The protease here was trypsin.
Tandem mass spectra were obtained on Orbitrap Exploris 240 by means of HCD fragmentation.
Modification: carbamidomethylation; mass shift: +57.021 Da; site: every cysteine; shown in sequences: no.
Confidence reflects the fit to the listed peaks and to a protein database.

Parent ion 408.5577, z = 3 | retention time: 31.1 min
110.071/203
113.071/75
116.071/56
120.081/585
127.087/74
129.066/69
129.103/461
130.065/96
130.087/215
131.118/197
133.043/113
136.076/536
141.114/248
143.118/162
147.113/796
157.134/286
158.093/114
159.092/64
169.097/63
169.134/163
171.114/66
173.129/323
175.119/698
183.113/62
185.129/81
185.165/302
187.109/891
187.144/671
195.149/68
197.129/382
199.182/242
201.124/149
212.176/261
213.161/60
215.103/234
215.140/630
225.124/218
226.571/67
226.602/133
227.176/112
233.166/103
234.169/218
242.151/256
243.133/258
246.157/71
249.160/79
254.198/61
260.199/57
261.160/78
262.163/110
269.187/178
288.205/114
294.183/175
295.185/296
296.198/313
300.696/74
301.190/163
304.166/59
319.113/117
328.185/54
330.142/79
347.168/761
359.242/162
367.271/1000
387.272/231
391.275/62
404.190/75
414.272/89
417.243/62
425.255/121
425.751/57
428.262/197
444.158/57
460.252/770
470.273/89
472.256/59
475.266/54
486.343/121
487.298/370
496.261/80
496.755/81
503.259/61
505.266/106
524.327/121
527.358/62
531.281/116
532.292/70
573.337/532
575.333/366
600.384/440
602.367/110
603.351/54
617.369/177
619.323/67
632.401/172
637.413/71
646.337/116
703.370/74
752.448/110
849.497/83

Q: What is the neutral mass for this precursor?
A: First m/z − 1.00728, then × 3: 1222.651 Da.

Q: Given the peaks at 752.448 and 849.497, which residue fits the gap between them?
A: Here the gap is 97.049, a match for proline (P) with its residue mass of 97.053.

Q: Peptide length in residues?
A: A total of 10 residues.

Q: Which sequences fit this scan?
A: TICPDLHIVR
Assignment confidence: 99%

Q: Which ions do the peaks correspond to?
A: y1 = 175.119 | y3 = 387.272 | y4 = 524.327 | y5 = 637.413 | y6 = 752.448 | y7 = 849.497 | y7²⁺ = 425.255 | y8²⁺ = 505.266 | b2 = 215.140 | y1-NH3 = 158.093 | y8-H2O²⁺ = 496.261 | y8-NH3²⁺ = 496.755 | b2-H2O = 197.129 | a2 = 187.144 | H immonium = 110.071 | C(cam) immonium = 133.043

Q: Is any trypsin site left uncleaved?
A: No missed sites.

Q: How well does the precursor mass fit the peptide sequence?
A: The calculated m/z equals 408.5570; accordingly, the error equals +1.7 ppm.